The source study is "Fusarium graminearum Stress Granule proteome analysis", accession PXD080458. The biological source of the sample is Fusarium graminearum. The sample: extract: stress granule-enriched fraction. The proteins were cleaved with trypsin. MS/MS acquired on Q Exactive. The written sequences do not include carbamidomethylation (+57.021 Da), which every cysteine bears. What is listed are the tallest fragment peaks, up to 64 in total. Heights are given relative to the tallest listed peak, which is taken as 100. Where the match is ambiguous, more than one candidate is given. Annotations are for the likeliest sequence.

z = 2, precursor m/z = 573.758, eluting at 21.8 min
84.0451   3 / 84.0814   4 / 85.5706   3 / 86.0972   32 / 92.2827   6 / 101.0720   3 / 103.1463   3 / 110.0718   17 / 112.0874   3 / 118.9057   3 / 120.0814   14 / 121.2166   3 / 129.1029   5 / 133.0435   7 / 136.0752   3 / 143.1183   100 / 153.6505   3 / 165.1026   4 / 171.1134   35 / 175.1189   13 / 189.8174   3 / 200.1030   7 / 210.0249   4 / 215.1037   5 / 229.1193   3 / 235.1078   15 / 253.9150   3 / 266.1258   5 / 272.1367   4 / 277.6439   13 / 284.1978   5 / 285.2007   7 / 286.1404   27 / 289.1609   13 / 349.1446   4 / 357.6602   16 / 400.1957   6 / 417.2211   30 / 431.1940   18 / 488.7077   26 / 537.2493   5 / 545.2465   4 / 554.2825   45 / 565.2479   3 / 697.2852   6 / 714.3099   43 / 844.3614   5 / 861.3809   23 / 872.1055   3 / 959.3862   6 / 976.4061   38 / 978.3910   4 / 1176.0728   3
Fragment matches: immonium Q-NH3 at 84.0451 | immonium L/I at 86.0972 | immonium Q at 101.0720 | immonium H at 110.0718 | immonium R-NH3 at 112.0874 | immonium F at 120.0814 | immonium C(cam) at 133.0435 | a2 at 143.1183 | b2 at 171.1134 | y1 at 175.1189 | int. ID at 229.1193 | int. HQ at 266.1258 | y2-NH3 at 272.1367 | y4^2 at 277.6439 | b3 at 286.1404 | y2 at 289.1609 | y5-NH3^2 at 349.1446 | y5^2 at 357.6602 | y3-NH3 at 400.1957 | y3 at 417.2211 | y6^2 at 431.1940 | y7^2 at 488.7077 | y4-NH3 at 537.2493 | y8^2 at 545.2465 | y4 at 554.2825 | precursor-NH3^2 at 565.2479 | y5-NH3 at 697.2852 | y5 at 714.3099 | y6-NH3 at 844.3614 | y6 at 861.3809 | y7-NH3 at 959.3862 | y7 at 976.4061
First choice: GIDFCHQNR, high
Theoretical neutral mass: 1145.5036 Da
Bond coverage: 8 of 8
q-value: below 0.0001